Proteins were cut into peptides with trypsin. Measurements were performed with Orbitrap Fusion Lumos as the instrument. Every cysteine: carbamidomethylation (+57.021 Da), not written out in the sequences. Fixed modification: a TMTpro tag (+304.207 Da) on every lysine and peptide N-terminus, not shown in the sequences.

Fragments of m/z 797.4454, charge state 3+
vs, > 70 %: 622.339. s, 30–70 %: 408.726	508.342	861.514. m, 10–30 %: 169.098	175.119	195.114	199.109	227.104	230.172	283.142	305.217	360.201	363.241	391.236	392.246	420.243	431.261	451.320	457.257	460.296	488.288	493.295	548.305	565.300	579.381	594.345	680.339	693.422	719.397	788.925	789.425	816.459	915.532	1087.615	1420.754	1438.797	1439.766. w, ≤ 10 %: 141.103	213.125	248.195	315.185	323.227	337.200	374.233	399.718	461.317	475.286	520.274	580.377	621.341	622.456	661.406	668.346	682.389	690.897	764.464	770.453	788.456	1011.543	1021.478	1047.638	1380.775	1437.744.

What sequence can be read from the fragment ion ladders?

The precursor ion (m/z 797.4454, charge 3+) has a neutral mass of 2389.314 Da.

The y ladder begins at 19.018 (water plus a proton) and is read from the C-terminus:
y1 451.320: +432.302 = K(+304.21)
y2 508.342: +57.022 = G
y3 579.381: +71.039 = A
y4 693.422: +114.041 = N
y5 764.464: +71.042 = A
y6 861.514: +97.050 = P
y8 1087.615: +226.101 = a gap that could be E + P
y? 1380.775: +293.160 = a gap that could be H + R
How far from the last y ion to MH+? 1009.55 = a gap that this step does not resolve

b series, N-terminal end first, starting from the mass of a proton (1.007):
b1 392.246: +391.239 = S with the terminal +304.21
b2 493.295: +101.049 = T
b3 622.339: +129.044 = E
b4 719.397: +97.058 = P

Given the precursor mass, the b ion at 719.397 and the y ion at 1380.775 break bonds that are 291.16 apart: a gap that this step does not resolve

Together the steps give STEP[gap 291.16][gap 293.160][gap 226.101]PANAGK, with each open stretch written as its mass.

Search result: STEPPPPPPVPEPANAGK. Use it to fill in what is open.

291.16: PPP, 291.158 by calculation
293.160: PPV, 293.174 by calculation
226.101: PE, 226.095 by calculation
Its calculated mass is 2389.314 Da, and the precursor gives 2389.314.

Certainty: 99%
Ions assigned:
int. PAN 283.142
cleaved tag 305.217
int. PPPV 391.236
b1 392.246
y6 2+ 431.261
y1 451.320
b2-H2O 475.286
int. PPPPV 488.288
b2 493.295
y2 508.342
y3 579.381
a3 594.345
b3 622.339
y11-NH3 2+ 682.389
y11 2+ 690.897
y4 693.422
b4 719.397
y5 764.464
y6 861.514
y8 1087.615
y11 1380.775